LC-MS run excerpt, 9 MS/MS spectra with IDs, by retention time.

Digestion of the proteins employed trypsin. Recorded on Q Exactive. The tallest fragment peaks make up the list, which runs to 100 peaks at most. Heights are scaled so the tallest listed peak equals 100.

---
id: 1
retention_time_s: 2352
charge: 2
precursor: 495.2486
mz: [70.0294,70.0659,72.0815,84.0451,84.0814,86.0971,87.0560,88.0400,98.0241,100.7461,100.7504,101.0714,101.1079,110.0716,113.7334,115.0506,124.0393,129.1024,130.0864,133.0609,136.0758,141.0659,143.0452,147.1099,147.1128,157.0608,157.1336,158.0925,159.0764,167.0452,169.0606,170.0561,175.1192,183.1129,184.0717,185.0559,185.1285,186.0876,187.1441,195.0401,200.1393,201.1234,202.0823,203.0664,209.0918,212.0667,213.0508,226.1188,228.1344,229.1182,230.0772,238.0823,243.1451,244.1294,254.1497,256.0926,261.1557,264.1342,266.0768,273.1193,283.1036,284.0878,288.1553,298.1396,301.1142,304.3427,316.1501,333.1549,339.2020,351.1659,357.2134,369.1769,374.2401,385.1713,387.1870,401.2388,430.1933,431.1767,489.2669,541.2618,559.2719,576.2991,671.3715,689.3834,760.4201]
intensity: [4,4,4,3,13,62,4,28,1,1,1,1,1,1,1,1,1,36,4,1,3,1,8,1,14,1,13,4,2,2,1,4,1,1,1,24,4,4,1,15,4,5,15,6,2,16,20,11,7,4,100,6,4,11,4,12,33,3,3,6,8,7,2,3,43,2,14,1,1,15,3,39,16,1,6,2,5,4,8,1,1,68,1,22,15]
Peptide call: DNAISDLNK
Confidence: 99%
What each peak is: 230.0772 -> b2, 576.2991 -> y5, 86.0971 -> imm. L/I, 301.1142 -> b3, 129.1024 -> y1-H2O, 261.1557 -> y2, 88.0400 -> a1, 185.0559 -> int. SD-H2O, 689.3834 -> y6, 213.0508 -> b2-NH3, 374.2401 -> y3, 212.0667 -> b2-H2O, 202.0823 -> a2, 760.4201 -> y7, 147.1128 -> y1, 316.1501 -> int. ISD, 157.1336 -> int. AI-CO, 84.0814 -> imm. K-NH3, 244.1294 -> y2-NH3, 489.2669 -> y4, 283.1036 -> b3-H2O, 228.1344 -> int. LN, 284.0878 -> b3-NH3, 387.1870 -> int. AISD, 203.0664 -> int. SD, 273.1193 -> a3, 430.1933 -> int. SDLN, 201.1234 -> int. IS, 243.1451 -> y2-H2O, 130.0864 -> y1-NH3, 185.1285 -> int. AI, 87.0560 -> imm. N, 200.1393 -> int. LN-CO, 158.0925 -> int. NA-CO, 229.1182 -> int. DL, 186.0876 -> int. NA, 298.1396 -> int. ISD-H2O, 357.2134 -> y3-NH3, 559.2719 -> y5-NH3, 183.1129 -> int. IS-H2O, 671.3715 -> y6-H2O, 101.1079 -> imm. K

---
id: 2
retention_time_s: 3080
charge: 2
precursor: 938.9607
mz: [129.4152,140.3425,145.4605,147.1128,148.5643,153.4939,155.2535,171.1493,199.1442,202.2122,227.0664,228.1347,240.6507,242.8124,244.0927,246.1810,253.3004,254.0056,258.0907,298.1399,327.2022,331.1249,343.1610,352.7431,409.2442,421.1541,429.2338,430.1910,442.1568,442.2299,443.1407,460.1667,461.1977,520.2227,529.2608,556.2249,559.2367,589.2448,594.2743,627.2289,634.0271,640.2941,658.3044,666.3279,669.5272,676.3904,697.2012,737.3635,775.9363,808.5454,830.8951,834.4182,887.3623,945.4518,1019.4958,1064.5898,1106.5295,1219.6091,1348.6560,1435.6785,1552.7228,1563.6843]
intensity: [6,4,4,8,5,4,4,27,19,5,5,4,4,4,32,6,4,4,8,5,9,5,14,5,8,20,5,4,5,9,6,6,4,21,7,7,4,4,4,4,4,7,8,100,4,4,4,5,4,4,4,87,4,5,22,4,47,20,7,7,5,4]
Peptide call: VVQDSELSGQPAPC[+57.0215]YVK
Confidence: 99%
What each peak is: 666.3279 -> y5, 834.4182 -> y7, 1106.5295 -> y10, 244.0927 -> int. QD, 171.1493 -> a2, 1019.4958 -> y9, 520.2227 -> int. PC[+57.0215]YV, 421.1541 -> int. PC[+57.0215]Y, 1219.6091 -> y11, 199.1442 -> b2, 343.1610 -> int. VQD, 442.2299 -> b4, 327.2022 -> b3, 147.1128 -> y1, 658.3044 -> b6, 409.2442 -> y3, 258.0907 -> int. PC[+57.0215], 1435.6785 -> y13, 529.2608 -> b5, 640.2941 -> b6-H2O, 1348.6560 -> y12, 246.1810 -> y2, 460.1667 -> int. QDSE, 331.1249 -> int. QDS, 945.4518 -> y8-NH3, 737.3635 -> y6, 228.1347 -> int. VQ, 430.1910 -> int. VQDS, 589.2448 -> int. PAPC[+57.0215]Y

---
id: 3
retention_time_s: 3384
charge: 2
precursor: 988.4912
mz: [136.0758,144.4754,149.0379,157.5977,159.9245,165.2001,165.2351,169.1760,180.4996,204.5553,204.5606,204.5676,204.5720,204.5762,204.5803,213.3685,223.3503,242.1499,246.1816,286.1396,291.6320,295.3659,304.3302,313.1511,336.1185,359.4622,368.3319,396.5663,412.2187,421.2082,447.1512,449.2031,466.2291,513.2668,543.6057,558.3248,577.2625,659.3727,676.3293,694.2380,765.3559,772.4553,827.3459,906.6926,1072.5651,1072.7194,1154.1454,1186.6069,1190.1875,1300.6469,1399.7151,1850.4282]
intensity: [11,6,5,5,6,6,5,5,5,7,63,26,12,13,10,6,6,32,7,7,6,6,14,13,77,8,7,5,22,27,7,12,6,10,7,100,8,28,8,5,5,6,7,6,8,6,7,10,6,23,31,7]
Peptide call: YGDLQVNNGNELTPSQVK
Confidence: 99%
What each peak is: 558.3248 -> y5, 336.1185 -> b3, 242.1499 -> int. LQ, 1399.7151 -> y13, 659.3727 -> y6, 421.2082 -> a4, 1300.6469 -> y12, 412.2187 -> int. PSQV, 313.1511 -> int. PSQ, 449.2031 -> b4, 136.0758 -> imm. Y, 1186.6069 -> y11, 676.3293 -> b6, 577.2625 -> b5, 1072.5651 -> y10, 286.1396 -> int. GDL, 246.1816 -> y2, 772.4553 -> y7

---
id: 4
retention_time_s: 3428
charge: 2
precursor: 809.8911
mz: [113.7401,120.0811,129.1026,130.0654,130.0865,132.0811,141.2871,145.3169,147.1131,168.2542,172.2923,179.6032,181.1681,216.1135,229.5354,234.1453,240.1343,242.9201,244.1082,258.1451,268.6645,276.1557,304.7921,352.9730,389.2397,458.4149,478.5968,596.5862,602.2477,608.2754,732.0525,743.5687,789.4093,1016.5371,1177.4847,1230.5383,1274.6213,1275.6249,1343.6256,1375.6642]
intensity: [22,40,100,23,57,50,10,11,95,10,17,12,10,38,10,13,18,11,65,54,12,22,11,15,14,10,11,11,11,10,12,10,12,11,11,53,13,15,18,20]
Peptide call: GWTEEQVREDIEK
Confidence: 99%
What each peak is: 129.1026 -> y1-H2O, 147.1131 -> y1, 244.1082 -> b2, 130.0865 -> y1-NH3, 258.1451 -> y2-H2O, 1230.5383 -> b10, 216.1135 -> a2, 276.1557 -> y2, 1375.6642 -> y11, 1343.6256 -> b11, 1275.6249 -> y10 isotope, 389.2397 -> y3, 1274.6213 -> y10, 789.4093 -> y6, 1016.5371 -> y8

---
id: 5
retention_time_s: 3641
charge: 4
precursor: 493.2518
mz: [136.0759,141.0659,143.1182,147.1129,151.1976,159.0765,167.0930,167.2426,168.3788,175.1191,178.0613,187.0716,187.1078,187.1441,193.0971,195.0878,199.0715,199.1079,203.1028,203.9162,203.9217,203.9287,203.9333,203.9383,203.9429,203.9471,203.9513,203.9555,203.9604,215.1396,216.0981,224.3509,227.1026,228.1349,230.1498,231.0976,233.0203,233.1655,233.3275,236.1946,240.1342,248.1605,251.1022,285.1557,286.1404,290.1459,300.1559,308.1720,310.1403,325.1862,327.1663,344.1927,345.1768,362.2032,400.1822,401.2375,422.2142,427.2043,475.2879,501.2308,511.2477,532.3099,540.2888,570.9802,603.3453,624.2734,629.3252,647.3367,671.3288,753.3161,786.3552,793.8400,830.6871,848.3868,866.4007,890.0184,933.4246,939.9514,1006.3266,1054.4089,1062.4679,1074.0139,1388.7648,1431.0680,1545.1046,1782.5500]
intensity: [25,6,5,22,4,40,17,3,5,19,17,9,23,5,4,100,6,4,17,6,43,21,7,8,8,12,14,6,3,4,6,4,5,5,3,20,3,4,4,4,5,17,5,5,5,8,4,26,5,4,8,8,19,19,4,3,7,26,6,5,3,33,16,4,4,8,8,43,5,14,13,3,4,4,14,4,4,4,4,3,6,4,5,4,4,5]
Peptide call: GHINSDEIKDTIDGLNTK
Confidence: 99%
What each peak is: 195.0878 -> b2, 647.3367 -> y6, 532.3099 -> y5, 308.1720 -> b3, 147.1129 -> y1, 345.1768 -> y3-NH3, 362.2032 -> y3, 167.0930 -> a2, 248.1605 -> y2, 753.3161 -> b7, 866.4007 -> b8, 624.2734 -> b6, 629.3252 -> y6-H2O, 344.1927 -> y3-H2O, 422.2142 -> b4, 475.2879 -> y4, 286.1404 -> int. IDG, 285.1557 -> int. GLN, 400.1822 -> int. DGLN, 848.3868 -> b8-H2O, 230.1498 -> y2-H2O

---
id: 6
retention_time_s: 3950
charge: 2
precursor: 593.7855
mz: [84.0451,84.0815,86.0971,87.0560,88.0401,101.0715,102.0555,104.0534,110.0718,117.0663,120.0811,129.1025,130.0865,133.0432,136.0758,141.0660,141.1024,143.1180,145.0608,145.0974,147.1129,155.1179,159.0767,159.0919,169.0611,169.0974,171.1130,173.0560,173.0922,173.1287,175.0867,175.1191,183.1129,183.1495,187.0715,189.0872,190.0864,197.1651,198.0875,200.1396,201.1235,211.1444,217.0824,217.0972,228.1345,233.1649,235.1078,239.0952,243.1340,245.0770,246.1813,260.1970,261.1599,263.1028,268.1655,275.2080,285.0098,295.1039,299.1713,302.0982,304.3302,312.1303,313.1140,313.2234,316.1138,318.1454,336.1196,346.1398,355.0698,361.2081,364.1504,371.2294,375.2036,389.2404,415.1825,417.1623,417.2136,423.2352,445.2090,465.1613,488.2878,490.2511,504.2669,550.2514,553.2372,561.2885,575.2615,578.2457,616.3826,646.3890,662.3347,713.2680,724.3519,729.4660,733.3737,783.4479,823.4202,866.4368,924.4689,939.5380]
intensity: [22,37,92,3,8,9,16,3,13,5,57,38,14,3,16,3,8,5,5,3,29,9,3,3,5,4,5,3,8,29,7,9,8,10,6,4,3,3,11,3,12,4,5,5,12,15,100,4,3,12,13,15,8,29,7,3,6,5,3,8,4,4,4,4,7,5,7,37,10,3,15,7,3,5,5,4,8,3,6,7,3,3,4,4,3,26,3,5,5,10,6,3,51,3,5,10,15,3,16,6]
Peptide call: DFTVYGDELK
Confidence: 99%
What each peak is: 235.1078 -> a2, 86.0971 -> imm. L/I, 120.0811 -> imm. F, 724.3519 -> y6, 129.1025 -> y1-H2O, 84.0815 -> imm. K-NH3, 346.1398 -> b3-H2O, 173.1287 -> int. TV-CO, 263.1028 -> b2, 147.1129 -> y1, 561.2885 -> y5, 84.0451 -> imm. E-H2O, 924.4689 -> y8, 136.0758 -> imm. Y, 102.0555 -> imm. E, 260.1970 -> y2, 364.1504 -> b3, 823.4202 -> y7, 130.0865 -> y1-NH3, 201.1235 -> int. TV, 245.0770 -> int. DE, 302.0982 -> int. GDE, 88.0401 -> a1, 183.1129 -> int. TV-H2O, 371.2294 -> y3-H2O, 465.1613 -> int. YGDE, 336.1196 -> int. YGD, 445.2090 -> b4-H2O, 217.0824 -> int. DE-CO, 389.2404 -> y3, 415.1825 -> int. GDEL, 145.0608 -> int. GD-CO, 504.2669 -> y4, 243.1340 -> int. EL, 173.0560 -> int. GD

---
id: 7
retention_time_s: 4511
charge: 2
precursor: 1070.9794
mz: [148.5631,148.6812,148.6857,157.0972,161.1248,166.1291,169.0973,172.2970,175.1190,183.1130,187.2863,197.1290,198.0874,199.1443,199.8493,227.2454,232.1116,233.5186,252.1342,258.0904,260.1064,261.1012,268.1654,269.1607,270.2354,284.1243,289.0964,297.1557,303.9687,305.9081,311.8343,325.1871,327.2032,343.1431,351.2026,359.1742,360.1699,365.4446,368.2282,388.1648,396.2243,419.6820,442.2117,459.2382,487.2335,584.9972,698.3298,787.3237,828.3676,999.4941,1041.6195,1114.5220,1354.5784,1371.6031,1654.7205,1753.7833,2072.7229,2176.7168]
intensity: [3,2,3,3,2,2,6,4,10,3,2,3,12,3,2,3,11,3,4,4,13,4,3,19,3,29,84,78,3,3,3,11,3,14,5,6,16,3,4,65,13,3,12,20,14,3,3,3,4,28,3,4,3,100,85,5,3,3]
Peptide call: GAC[+57.0215]VVPADPC[+57.0215]DTSIC[+57.0215]SYLR
Confidence: 90%
What each peak is: 1371.6031 -> y11, 1654.7205 -> y14, 289.0964 -> b3, 388.1648 -> b4, 284.1243 -> int. PAD, 999.4941 -> y8, 459.2382 -> a5, 360.1699 -> a4, 487.2335 -> b5, 260.1064 -> int. C[+57.0215]V, 232.1116 -> int. C[+57.0215]V-CO, 175.1190 -> y1, 169.0973 -> int. PA, 359.1742 -> int. C[+57.0215]VV, 1753.7833 -> y15, 258.0904 -> int. PC[+57.0215], 261.1012 -> a3, 1114.5220 -> y9, 199.1443 -> int. VV, 698.3298 -> y5, 197.1290 -> int. VP, 268.1654 -> int. VPA, 1354.5784 -> y11-NH3

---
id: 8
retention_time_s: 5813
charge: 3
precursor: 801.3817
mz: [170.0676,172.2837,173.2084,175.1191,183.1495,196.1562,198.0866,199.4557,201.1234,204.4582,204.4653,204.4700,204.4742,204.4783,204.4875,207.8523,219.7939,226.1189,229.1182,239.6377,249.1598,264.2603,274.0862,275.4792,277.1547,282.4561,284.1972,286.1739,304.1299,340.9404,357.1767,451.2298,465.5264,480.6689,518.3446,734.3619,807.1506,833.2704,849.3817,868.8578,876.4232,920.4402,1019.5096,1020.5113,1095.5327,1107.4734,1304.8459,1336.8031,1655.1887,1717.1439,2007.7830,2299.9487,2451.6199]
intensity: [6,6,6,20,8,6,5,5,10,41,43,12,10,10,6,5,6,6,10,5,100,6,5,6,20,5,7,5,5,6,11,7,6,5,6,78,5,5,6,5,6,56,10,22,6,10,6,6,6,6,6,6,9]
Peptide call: YIGGDKPGM[+15.9949]GDYLVWPWFER
Confidence: 90%
What each peak is: 249.1598 -> a2, 734.3619 -> y5, 920.4402 -> y6, 175.1191 -> y1, 277.1547 -> b2, 1107.4734 -> b11, 1019.5096 -> y7, 451.2298 -> y3, 226.1189 -> y3++

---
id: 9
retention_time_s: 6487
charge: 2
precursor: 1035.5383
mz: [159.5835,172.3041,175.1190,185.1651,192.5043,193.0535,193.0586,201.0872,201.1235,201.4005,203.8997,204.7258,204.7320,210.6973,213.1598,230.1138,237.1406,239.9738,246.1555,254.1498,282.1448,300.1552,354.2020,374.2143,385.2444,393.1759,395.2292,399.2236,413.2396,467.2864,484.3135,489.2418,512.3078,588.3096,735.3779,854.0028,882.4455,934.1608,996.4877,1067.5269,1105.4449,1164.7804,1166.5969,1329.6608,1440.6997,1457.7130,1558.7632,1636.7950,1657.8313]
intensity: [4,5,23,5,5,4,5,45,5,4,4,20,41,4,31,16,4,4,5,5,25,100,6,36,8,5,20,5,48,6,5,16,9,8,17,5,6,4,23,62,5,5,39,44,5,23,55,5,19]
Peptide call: EAVLVTQYVANFFVDQAR
Confidence: 99%
What each peak is: 300.1552 -> b3, 1067.5269 -> y9, 1558.7632 -> y13, 413.2396 -> b4, 201.0872 -> b2, 1329.6608 -> y11, 1166.5969 -> y10, 374.2143 -> y3, 213.1598 -> int. VL, 282.1448 -> b3-H2O, 175.1190 -> y1, 996.4877 -> y8, 1457.7130 -> y12, 395.2292 -> b4-H2O, 1657.8313 -> y14, 735.3779 -> y6, 489.2418 -> y4, 230.1138 -> int. TQ, 512.3078 -> b5, 385.2444 -> a4, 588.3096 -> y5, 882.4455 -> y7, 201.1235 -> int. VT, 393.1759 -> int. TQY, 484.3135 -> a5, 246.1555 -> y2, 185.1651 -> int. VL-CO, 1440.6997 -> y12-NH3